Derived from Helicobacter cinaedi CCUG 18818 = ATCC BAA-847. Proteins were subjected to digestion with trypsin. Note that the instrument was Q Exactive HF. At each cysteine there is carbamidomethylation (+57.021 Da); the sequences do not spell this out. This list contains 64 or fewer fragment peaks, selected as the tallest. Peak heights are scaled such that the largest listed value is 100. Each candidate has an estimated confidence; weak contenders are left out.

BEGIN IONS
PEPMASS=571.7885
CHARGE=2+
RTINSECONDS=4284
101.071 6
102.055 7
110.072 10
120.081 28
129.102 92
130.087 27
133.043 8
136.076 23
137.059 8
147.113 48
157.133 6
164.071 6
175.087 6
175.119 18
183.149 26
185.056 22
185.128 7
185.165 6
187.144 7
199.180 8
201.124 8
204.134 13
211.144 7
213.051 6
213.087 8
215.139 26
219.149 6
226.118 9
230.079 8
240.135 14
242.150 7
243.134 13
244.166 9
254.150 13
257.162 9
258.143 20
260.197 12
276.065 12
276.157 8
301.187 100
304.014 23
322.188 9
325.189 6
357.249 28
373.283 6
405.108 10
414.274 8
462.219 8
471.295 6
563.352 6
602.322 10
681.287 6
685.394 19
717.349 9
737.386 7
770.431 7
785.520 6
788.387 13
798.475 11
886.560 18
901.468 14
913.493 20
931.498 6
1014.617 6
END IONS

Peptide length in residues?
It has 10 residues.

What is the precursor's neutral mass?
Using (m/z − 1.00728) × 2, the mass is 1141.562 Da.

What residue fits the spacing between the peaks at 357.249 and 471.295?
Subtraction gives 114.046, which matches the residue mass of asparagine (N) (114.043).

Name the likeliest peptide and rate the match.
1. DNDLDVNPIK: 0.99

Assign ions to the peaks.
129.102 y1-H2O, 130.087 y1-NH3, 147.113 y1, 213.051 b2-NH3, 230.079 b2, 260.197 y2, 357.249 y3, 471.295 y4, 685.394 y6, 798.475 y7, 913.493 y8